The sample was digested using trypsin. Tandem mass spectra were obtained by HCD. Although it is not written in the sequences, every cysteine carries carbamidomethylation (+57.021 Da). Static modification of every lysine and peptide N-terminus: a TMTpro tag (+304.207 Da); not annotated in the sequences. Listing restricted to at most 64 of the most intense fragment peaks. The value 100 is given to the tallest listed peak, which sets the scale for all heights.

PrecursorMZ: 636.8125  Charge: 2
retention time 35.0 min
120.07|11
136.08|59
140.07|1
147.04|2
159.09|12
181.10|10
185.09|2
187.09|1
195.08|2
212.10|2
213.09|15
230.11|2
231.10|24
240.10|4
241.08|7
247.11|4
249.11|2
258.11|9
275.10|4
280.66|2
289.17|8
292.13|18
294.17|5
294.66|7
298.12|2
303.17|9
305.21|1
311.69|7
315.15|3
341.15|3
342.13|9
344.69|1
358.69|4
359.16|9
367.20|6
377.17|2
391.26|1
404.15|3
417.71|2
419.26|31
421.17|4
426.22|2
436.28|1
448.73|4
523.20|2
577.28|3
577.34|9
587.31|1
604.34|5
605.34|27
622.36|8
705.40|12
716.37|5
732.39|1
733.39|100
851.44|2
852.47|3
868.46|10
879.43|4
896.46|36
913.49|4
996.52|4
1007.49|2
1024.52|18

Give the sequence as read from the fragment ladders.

For the precursor at m/z 636.8125 in charge state 2+, the neutral mass is 1271.610 Da.

y series read C-terminus first; origin at water plus a proton (19.018):
y1 120.07: +101.05 = T
y2 249.11: +129.04 = E
y3 377.17: +128.06 = Q
The gap from the last y ion to the whole peptide (MH+) is 895.45, which corresponds to an unassigned stretch

b series | from N-terminus | start H+ (1.007):
b1 419.26: +418.25 = N with the terminal +304.21
b2 605.34: +186.08 = W
b3 733.39: +128.05 = Q
b4 896.46: +163.07 = Y
b5 1024.52: +128.06 = Q
From the last b ion up to MH+ less water: 230.09 = a gap that could be E + T

Matched to NWQYQET, 1271.611 Da calc.

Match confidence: 0.99
Assignments: {"y1": 120.07, "y2": 249.11, "y3": 377.17, "b1": 419.26, "b2": 605.34, "b3": 733.39, "b4": 896.46, "b5": 1024.52, "y2-H2O": 231.10, "y3-H2O": 359.16, "y4-NH3": 523.20, "b3-NH3": 716.37, "b4-NH3": 879.43, "b5-NH3": 1007.49, "a1": 391.26, "a2": 577.34, "a3": 705.40, "a4": 868.46, "a5": 996.52, "int(QE-CO)": 230.11, "int(QE-H2O)": 240.10, "int(QE)": 258.11, "int(QY)": 292.13, "int(WQ)": 315.15, "int(YQE)": 421.17, "immonium Y": 136.08, "immonium W": 159.09, "intact tag": 305.21}